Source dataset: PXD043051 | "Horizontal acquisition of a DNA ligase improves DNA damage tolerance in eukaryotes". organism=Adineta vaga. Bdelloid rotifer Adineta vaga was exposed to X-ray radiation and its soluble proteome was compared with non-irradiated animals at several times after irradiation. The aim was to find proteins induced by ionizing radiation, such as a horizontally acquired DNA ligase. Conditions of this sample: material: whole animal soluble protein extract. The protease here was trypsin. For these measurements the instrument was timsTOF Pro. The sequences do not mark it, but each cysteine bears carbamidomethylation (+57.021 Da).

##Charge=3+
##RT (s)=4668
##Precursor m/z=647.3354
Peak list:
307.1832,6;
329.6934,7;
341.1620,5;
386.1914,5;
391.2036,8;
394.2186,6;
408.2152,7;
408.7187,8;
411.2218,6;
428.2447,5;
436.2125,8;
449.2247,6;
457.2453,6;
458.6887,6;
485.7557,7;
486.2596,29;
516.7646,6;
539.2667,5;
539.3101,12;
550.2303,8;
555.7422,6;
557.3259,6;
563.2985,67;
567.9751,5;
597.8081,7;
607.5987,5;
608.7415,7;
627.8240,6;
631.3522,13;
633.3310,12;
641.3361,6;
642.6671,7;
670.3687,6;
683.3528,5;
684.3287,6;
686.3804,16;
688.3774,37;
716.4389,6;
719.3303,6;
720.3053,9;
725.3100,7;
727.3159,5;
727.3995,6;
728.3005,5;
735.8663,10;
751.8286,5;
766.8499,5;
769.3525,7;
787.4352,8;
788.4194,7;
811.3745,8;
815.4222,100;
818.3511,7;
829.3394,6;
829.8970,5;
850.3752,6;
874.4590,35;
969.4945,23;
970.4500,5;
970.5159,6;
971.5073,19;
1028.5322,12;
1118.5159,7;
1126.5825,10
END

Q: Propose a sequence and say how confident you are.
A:
#1 VRPWFEPGPWGGQWLK (confident, 99%)

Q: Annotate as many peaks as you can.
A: 631.35 [y5]; 688.38 [y6]; 874.46 [y7]; 971.51 [y8]; 486.26 [y8(2+)]; 1028.53 [y9]; 563.30 [y10(2+)]; 627.82 [y11(2+)]; 539.31 [b4]; 686.38 [b5]; 815.42 [b6]; 408.22 [b6(2+)]; 969.49 [b8]; 641.34 [parent-H2O(3+)]; 341.16 [int(GPW)]

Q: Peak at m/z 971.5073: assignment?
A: That peak, m/z 971.5073, is y8: the last 8 residues (PWGGQWLK), charge 1+.